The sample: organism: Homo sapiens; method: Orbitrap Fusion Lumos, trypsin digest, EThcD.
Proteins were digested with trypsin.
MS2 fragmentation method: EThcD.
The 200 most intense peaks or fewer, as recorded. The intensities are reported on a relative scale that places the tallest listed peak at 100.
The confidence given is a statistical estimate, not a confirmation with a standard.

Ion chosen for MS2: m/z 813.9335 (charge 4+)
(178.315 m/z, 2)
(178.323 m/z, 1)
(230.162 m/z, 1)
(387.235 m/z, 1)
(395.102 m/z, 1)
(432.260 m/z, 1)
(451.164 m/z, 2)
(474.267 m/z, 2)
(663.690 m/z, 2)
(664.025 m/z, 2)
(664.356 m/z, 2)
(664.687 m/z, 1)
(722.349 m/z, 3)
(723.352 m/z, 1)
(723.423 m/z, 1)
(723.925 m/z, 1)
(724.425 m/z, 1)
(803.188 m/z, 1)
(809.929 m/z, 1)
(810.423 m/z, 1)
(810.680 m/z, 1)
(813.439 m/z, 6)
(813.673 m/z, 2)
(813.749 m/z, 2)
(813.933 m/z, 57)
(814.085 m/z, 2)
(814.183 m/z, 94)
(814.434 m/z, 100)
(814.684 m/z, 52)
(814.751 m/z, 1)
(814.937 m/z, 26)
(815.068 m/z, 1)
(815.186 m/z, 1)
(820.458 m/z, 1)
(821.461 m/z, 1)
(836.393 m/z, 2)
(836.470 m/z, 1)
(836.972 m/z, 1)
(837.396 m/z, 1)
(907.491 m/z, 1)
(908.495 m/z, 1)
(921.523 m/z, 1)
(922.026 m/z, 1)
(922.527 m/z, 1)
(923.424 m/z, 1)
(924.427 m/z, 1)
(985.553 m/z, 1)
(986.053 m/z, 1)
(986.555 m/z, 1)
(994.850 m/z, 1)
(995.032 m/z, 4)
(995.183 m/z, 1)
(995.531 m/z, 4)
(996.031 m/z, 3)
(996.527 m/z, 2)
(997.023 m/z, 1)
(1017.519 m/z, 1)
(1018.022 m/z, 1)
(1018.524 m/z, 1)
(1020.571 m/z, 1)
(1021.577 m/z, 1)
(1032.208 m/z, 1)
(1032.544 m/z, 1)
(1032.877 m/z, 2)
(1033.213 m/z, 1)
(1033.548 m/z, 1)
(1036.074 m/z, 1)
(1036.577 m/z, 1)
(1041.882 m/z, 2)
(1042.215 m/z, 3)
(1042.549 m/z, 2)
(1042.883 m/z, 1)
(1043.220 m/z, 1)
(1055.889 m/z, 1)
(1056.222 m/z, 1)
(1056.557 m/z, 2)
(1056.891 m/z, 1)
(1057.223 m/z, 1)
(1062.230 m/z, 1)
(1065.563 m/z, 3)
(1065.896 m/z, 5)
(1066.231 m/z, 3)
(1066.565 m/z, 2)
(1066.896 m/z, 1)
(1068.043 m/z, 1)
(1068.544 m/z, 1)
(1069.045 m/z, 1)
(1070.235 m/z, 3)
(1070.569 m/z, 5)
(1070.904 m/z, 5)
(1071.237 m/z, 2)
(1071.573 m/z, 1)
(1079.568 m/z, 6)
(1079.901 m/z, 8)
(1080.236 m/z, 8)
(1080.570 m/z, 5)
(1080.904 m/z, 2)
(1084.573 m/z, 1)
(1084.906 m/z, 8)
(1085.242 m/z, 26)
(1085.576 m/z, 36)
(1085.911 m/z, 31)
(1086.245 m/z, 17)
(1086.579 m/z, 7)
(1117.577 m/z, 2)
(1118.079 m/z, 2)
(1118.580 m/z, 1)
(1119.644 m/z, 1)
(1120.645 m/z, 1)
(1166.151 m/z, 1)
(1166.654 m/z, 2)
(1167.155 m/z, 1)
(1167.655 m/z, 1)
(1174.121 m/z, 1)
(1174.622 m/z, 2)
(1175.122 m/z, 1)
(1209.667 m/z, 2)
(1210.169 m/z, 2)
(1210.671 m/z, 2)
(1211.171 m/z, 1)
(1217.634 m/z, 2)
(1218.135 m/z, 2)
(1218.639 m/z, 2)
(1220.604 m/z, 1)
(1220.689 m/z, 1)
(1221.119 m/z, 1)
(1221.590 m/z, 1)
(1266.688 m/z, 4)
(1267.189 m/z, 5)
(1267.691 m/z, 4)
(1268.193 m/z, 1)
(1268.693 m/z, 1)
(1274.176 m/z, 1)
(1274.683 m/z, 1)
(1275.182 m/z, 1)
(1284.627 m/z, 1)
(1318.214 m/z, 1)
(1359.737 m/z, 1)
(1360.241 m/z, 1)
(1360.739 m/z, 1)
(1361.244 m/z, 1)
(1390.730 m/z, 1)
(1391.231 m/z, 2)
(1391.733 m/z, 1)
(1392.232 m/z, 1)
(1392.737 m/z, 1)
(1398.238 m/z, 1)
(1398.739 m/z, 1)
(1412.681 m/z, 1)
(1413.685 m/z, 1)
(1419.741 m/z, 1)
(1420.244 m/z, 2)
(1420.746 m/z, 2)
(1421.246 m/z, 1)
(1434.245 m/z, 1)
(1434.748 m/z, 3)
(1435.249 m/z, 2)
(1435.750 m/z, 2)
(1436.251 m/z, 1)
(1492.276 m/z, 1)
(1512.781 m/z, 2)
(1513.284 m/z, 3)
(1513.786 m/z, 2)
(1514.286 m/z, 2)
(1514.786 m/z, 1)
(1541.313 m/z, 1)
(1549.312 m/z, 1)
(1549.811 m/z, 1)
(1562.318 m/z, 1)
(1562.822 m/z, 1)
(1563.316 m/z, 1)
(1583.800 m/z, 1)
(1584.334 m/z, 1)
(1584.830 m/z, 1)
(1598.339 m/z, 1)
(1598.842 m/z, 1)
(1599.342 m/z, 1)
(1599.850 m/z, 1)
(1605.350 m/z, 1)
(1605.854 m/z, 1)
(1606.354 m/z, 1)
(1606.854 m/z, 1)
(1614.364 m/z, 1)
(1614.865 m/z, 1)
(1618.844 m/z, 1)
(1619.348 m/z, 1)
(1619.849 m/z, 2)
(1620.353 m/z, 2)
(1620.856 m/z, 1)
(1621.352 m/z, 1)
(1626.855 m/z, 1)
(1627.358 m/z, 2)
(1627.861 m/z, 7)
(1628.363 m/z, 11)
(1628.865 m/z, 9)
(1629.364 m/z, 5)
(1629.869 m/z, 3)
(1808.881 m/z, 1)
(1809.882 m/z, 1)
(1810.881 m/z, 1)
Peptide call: AALNSM[+15.9949]TNSFITQLGEPKPTVLSLHPGWVK (99%)
Formula: C147H234N38O43S; Monoisotopic mass: 3251.7013 Da; Precursor error: +1.1 ppm; Matched intensity: 70%; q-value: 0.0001; Measured neutral mass: 3251.705 Da; Stretches of unproven order: L3-N4, M6-T7, F10-I11, L14-P17, K18-P19, H25-G27
Identified fragments:
230.162	z2
387.235	c4
432.260	y3
474.267	c5
722.349	c7
723.352	c7 isotope
723.423	z13^2+
723.925	z13^2+ isotope
724.425	z13^2+ 2nd isotope
813.933	precursor^4+
814.183	precursor^4+ isotope
814.434	precursor^4+ 2nd isotope
814.684	precursor^4+ 3rd isotope
820.458	z7
821.461	z7+H
836.393	c8
836.470	y7
837.396	c8 isotope
907.491	z8
908.495	z8+H
921.523	z17^2+
922.026	z17^2+ isotope
922.527	z17^2+ 2nd isotope
923.424	c9
924.427	c9 isotope
985.553	z18^2+
986.053	z18^2+ isotope
986.555	z18^2+ 2nd isotope
1017.519	c19^2+
1018.022	c19^2+ isotope
1018.524	c19^2+ 2nd isotope
1020.571	z9
1021.577	z9+H
1032.208	z28^3+
1032.544	z28^3+ isotope
1032.877	z28^3+ 2nd isotope
1033.213	z28^3+ 3rd isotope
1036.074	z19^2+
1036.577	z19^2+ isotope
1041.882	c29^3+
1042.215	c29^3+ isotope
1042.549	c29^3+ 2nd isotope
1042.883	c29^3+ 3rd isotope
1055.889	z29^3+
1056.222	z29^3+ isotope
1056.557	z29^3+ 2nd isotope
1056.891	z29^3+ 3rd isotope
1084.906	precursor^3+
1085.242	precursor^3+ isotope
1085.576	precursor^3+ 2nd isotope
1085.911	precursor^3+ 3rd isotope
1117.577	c21^2+
1118.079	c21^2+ isotope
1118.580	c21^2+ 2nd isotope
1119.644	z10
1120.645	z10+H
1166.151	z21^2+
1166.654	z21^2+ isotope
1167.155	z21^2+ 2nd isotope
1167.655	z21^2+ 3rd isotope
1174.121	c22^2+
1174.622	c22^2+ isotope
1175.122	c22^2+ 2nd isotope
1209.667	z22^2+
1210.169	z22^2+ isotope
1210.671	z22^2+ 2nd isotope
1211.171	z22^2+ 3rd isotope
1217.634	c23^2+
1218.135	c23^2+ isotope
1218.639	c23^2+ 2nd isotope
1220.689	z11
1266.688	z23^2+
1267.189	z23^2+ isotope
1267.691	z23^2+ 2nd isotope
1268.193	z23^2+ 3rd isotope
1274.176	c24^2+
1274.683	c24^2+ isotope
1275.182	c24^2+ 2nd isotope
1284.627	c12
1390.730	z25^2+
1391.231	z25^2+ isotope
1391.733	z25^2+ 2nd isotope
1392.232	z25^2+ 3rd isotope
1412.681	c13
1413.685	c13 isotope
1419.741	c27^2+
1420.244	c27^2+ isotope
1420.746	c27^2+ 2nd isotope
1421.246	c27^2+ 3rd isotope
1434.245	z26^2+
1434.748	z26^2+ isotope
1435.249	z26^2+ 2nd isotope
1435.750	z26^2+ 3rd isotope
1512.781	c28^2+
1513.284	c28^2+ isotope
1513.786	c28^2+ 2nd isotope
1514.286	c28^2+ 3rd isotope
1562.318	c29^2+
1562.822	c29^2+ isotope
1563.316	c29^2+ 2nd isotope
1626.855	precursor^2+
1808.881	c17
1809.882	c17 isotope
1810.881	c17 2nd isotope